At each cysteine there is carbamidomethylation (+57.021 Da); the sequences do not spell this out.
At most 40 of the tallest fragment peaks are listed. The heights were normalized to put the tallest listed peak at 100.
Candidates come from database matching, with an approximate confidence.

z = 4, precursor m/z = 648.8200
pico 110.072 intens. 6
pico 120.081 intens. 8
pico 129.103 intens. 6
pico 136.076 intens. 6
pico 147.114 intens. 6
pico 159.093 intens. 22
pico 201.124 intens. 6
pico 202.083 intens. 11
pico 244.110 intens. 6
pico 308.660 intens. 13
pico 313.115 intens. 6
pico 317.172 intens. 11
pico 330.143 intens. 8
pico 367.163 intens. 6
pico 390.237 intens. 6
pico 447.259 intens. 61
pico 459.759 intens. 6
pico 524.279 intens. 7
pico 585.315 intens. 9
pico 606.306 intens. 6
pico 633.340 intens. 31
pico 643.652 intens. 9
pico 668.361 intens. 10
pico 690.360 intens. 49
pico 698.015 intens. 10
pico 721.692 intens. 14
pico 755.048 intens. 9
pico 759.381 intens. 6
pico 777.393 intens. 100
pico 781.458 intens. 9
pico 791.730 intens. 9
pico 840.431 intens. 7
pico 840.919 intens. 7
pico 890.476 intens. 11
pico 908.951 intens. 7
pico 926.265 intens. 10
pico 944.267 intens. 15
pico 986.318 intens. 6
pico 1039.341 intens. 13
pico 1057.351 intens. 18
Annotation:
147.114: y1 +K
668.361: y6
781.458: y7 +I
459.759: y8²⁺ +H
524.279: y9²⁺ +E
840.431: y14²⁺
908.951: y15²⁺ +H
606.306: y15³⁺
698.015: y17³⁺ +FQ
721.692: y18³⁺ +A
202.083: b2 +SN
330.143: b3 +Q
129.103: y1-H2O
201.124: y4-NH3²⁺
313.115: b3-NH3
110.072: immonium H
120.081: immonium F
136.076: immonium Y
Leading candidate: SNQVAFQHFQELDEHISYVATK selected as M+1 [likely, 65%]; or SNQVAFQ(+0.98)HFQELDEHISYVATK [unlikely, 15%]; or SNQVAFQHFQ(+0.98)ELDEHISYVATK [unlikely, 5%]
Source protein: Exocyst complex component 5 (EXOC5, O00471)
Residues: 88-109
Measured neutral mass: 2591.251 Da (M+1 peak)

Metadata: Species: Homo sapiens. Proteins were proteolysed with trypsin. Precursor fragmentation: HCD.